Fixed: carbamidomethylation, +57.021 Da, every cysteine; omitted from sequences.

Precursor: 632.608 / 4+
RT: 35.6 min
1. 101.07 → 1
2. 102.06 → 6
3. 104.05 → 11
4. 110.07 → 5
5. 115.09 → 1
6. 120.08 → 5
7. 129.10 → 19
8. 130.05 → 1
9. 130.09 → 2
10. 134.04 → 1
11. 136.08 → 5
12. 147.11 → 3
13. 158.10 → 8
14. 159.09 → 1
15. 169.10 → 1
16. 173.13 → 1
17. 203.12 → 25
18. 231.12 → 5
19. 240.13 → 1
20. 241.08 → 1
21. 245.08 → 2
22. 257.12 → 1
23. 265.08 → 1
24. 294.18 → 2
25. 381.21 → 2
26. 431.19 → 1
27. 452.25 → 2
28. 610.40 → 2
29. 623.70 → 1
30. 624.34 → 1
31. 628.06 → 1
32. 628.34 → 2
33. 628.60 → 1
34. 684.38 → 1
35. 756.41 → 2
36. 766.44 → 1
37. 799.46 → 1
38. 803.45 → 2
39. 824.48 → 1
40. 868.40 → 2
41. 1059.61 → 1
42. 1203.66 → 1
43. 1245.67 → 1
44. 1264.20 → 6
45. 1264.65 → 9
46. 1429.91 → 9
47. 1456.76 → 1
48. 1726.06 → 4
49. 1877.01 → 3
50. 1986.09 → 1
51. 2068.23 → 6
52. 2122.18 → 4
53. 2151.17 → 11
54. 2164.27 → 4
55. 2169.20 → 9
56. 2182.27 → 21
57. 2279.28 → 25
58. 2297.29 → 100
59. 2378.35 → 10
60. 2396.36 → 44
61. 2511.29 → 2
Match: MVDNWRPAQPLKNRKIKASFK
Confidence: firm, 99%
Molecular formula: C114H187N35O28S
Explained intensity: 76%
Backbone bonds with an ion: 11 of 20
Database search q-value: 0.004
From protein: Carbonic anhydrase 2 (Ca2, P00920)
Residues: 240-260
Neutral mass: 2526.403 Da
Peak labels:
* 104.05 = Imm-M
* 120.08 = Imm-F
* 129.10 = y1-H2O
* 130.09 = y1-NH3
* 147.11 = y1
* 159.09 = Imm-W
* 169.10 = internal-PA
* 203.12 = a2
* 231.12 = b2
* 294.18 = y2
* 381.21 = y3
* 452.25 = y4
* 628.06 = y16³⁺
* 766.44 = y19³⁺
* 799.46 = y20³⁺
* 1264.20 = precursor²⁺
* 1429.91 = y12
* 1726.06 = y15
* 2068.23 = y17
* 2164.27 = y18-H2O
* 2182.27 = y18
* 2279.28 = y19-H2O
* 2297.29 = y19
* 2378.35 = y20-H2O
* 2396.36 = y20

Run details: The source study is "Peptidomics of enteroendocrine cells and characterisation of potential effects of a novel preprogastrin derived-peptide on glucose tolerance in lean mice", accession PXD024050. Species sampled: Mus musculus. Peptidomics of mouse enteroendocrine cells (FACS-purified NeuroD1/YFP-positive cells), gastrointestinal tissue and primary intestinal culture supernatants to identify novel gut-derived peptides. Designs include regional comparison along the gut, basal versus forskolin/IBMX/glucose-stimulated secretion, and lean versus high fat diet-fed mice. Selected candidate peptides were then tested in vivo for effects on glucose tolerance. Take into account that no protease digestion was applied to these peptides. Instrument | Q Exactive.